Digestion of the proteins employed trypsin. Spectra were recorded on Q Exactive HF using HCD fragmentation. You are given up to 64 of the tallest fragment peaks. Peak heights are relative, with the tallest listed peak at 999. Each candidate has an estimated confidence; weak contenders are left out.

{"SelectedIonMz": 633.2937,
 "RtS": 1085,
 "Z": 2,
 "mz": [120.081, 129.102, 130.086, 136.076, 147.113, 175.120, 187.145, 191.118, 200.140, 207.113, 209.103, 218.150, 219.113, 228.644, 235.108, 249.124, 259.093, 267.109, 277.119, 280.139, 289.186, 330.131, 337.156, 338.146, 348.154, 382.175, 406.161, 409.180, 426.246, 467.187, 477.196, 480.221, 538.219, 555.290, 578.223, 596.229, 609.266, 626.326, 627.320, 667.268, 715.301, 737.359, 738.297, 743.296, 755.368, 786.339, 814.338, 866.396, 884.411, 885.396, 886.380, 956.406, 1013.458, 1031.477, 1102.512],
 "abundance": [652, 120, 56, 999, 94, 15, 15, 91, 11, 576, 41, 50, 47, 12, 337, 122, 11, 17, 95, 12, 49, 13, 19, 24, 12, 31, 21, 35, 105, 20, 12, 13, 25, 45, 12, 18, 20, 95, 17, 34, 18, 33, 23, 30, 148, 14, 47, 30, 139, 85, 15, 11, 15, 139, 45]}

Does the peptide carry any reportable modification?
Negative.

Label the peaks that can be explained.
147.113 (y1) | 218.150 (y2) | 289.186 (y3) | 426.246 (y4) | 555.290 (y5) | 626.326 (y6) | 755.368 (y7) | 884.411 (y8) | 1031.477 (y9) | 1102.512 (y10) | 235.108 (b2) | 382.175 (b3) | 129.102 (y1-H2O) | 130.086 (y1-NH3) | 200.140 (y2-H2O) | 737.359 (y7-H2O) | 866.396 (y8-H2O) | 207.113 (a2) | 191.118 (AF-CO internal) | 209.103 (HA internal) | 219.113 (AF internal) | 249.124 (FE-CO internal) | 259.093 (EE internal) | 267.109 (EH internal) | 277.119 (FE internal) | 280.139 (HAA internal) | 330.131 (EEA internal) | 338.146 (AEH internal) | 348.154 (AFE internal) | 406.161 (FEE internal) | 409.180 (AEHA internal) | 467.187 (EAEH internal) | 477.196 (AFEE internal) | 120.081 (immonium F) | 136.076 (immonium Y)

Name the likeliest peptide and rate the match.
YAFEEAEHAAK (99%)

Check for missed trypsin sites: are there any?
None were missed.

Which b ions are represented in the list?
b2 and b3.

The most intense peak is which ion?
The m/z 136.076 peak is immonium Y, meaning the immonium ion of tyrosine.